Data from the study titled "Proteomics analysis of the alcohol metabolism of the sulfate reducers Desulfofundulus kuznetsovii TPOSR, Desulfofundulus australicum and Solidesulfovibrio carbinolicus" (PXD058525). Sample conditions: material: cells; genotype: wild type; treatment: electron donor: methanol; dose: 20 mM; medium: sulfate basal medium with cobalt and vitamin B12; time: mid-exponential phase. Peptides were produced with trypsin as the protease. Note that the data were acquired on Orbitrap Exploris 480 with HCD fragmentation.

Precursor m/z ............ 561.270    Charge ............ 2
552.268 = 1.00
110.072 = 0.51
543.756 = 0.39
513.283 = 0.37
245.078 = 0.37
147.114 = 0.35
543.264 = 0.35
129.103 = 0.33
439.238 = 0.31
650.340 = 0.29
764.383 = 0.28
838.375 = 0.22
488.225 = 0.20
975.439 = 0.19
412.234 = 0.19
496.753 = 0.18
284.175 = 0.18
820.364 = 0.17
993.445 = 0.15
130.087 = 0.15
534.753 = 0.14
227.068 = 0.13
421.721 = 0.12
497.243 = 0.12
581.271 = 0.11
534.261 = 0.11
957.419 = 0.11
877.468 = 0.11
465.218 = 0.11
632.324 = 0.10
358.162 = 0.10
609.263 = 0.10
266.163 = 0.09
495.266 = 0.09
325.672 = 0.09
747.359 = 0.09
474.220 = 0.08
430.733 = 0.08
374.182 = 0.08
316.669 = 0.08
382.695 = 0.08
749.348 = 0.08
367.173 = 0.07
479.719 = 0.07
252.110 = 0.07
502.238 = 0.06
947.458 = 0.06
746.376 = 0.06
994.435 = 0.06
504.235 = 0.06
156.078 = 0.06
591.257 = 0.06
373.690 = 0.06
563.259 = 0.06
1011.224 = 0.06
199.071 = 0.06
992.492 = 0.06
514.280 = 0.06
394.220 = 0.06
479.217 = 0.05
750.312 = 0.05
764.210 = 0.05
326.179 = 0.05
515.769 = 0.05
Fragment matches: 147.114 [y(1)+ +K] | 284.175 [y(2)+ +H] | 412.234 [y(4)+ +GA] | 513.283 [y(5)+ +T] | 650.340 [y(6)+ +H] | 325.672 [y(6)++] | 764.383 [y(7)+ +N] | 382.695 [y(7)++] | 877.468 [y(8)+ +L] | 439.238 [y(8)++] | 992.492 [y(9)+ +D] | 496.753 [y(9)++] | 245.078 [b(2)+ +ED] | 358.162 [b(3)+ +L] | 609.263 [b(5)+ +NH] | 838.375 [b(8)+ +TGA] | 975.439 [b(9)+ +H] | 488.225 [b(9)++] | 129.103 [y(1)-H2O+] | 130.087 [y(1)-NH3+] | 266.163 [y(2)-H2O+] | 394.220 [y(4)-H2O+] | 495.266 [y(5)-H2O+] | 632.324 [y(6)-H2O+] | 316.669 [y(6)-H2O++] | 746.376 [y(7)-H2O+] | 747.359 [y(7)-NH3+] | 373.690 [y(7)-H2O++] | 374.182 [y(7)-NH3++] | 227.068 [b(2)-H2O+] | 591.257 [b(5)-H2O+] | 750.312 [b(7)-NH3+] | 820.364 [b(8)-H2O+] | 957.419 [b(9)-H2O+] | 479.217 [b(9)-H2O++] | 581.271 [a(5)+] | 552.268 [parent-H2O++] | 252.110 [internal NH] | 367.173 [internal HTGA] | 110.072 [imm(H)]
Interpretation: EDLNHTGAHK 90%
PTMs: none
Molecular formula: C46H72N16O17
Explained intensity: 74%
Bond coverage: 8 of 9
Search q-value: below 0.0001
Order not shown by the fragments: G7-A8